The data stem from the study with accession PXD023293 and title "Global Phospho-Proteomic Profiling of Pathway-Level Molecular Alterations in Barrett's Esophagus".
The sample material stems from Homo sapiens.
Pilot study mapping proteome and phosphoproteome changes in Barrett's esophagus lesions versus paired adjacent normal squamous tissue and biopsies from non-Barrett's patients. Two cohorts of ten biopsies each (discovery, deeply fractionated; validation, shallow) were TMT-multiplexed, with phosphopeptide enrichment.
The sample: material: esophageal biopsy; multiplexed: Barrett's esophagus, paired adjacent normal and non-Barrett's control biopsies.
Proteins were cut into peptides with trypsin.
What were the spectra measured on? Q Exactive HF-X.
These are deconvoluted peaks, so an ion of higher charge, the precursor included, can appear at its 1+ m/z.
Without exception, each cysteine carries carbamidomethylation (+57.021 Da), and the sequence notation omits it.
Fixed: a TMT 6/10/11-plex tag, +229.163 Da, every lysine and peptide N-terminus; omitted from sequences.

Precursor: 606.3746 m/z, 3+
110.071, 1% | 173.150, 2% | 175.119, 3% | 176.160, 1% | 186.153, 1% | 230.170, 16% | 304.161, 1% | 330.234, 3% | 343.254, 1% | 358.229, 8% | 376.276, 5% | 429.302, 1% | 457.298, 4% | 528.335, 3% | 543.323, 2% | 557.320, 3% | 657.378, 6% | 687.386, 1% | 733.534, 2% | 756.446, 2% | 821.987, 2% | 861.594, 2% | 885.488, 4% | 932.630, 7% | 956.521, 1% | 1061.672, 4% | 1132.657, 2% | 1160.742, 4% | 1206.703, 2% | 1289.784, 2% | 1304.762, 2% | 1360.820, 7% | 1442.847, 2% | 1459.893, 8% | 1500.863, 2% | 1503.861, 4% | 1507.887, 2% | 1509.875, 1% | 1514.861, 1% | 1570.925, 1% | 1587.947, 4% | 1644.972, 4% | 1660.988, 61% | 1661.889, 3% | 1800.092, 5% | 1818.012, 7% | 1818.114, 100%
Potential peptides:
* QVAEVEAQKK, probability 0.99
Mods: only the fixed ones
Chemical formula: C72[13C]12H144N17[15N]3O23
Calculated mass: 1816.1027 Da
Source protein: Golgin subfamily A member 4 (GOLGA4, Q13439)
Residues: 841-850
Taxon: Homo sapiens
Neutral mass: 1816.102 Da
Residues the ladder does not order: none
Fragment matches: 230.170 intact tag | 330.234 a1 | 358.229 b1 | 376.276 y1 | 429.302 a2 | 457.298 b2 | 528.335 b3 | 657.378 b4 | 733.534 y2 | 756.446 b5 | 861.594 y3 | 885.488 b6 | 932.630 y4 | 956.521 b7 | 1061.672 y5 | 1160.742 y6 | 1289.784 y7 | 1360.820 y8 | 1459.893 y9